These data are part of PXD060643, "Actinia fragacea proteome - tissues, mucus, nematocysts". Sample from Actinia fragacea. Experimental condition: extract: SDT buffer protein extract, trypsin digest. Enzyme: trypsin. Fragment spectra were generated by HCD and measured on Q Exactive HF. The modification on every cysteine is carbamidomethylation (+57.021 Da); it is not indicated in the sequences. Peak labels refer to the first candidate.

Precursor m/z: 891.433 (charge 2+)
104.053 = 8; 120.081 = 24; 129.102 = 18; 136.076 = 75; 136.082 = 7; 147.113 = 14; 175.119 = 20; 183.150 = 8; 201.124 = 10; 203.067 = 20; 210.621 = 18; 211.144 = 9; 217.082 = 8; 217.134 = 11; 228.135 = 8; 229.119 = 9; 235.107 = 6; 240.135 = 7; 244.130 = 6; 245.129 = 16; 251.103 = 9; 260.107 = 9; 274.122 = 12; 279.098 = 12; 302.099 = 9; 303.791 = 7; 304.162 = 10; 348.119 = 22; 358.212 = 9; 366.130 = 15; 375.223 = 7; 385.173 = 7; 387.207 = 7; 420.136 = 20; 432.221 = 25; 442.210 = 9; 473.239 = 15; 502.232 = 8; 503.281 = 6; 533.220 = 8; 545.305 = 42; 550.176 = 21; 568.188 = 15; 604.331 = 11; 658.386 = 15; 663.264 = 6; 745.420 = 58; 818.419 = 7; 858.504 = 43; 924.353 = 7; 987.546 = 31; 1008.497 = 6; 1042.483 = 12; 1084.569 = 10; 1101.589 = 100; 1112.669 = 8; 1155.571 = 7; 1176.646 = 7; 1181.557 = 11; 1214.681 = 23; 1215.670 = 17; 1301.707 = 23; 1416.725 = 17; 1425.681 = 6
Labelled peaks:
ion	m/z
y1 +R	175.119
y2 +E	304.162
y3 +Q	432.221
y4 +L	545.305
y5 +I	658.386
y6 +S	745.420
y7 +L	858.504
y8 +E	987.546
y9 +N	1101.589
y10 +I	1214.681
y11 +S	1301.707
y12 +D	1416.725
b2 +DS	203.067
b3 +Y	366.130
b5 +DS	568.188
b8 +INE	924.353
y9-NH3	1084.569
b3-H2O	348.119
b5-H2O	550.176
b6-H2O	663.264
internal SI	201.124
internal IN	228.135
internal SY	251.103
internal YD	279.098
imm Y	136.076
Match: DSYDSINELSILQER - confident, 99%
Chemical formula: C75H120N20O30
Calculated mass: 1780.8479 Da
Intensity explained: 62%
Bonds covered: 13 of 14
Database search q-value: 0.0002
From protein: Trichohyalin-like (LOC116293435, A0A6P8HLV7)
Observed mass: 1780.851 Da
Residues the ladder does not order: D1-S2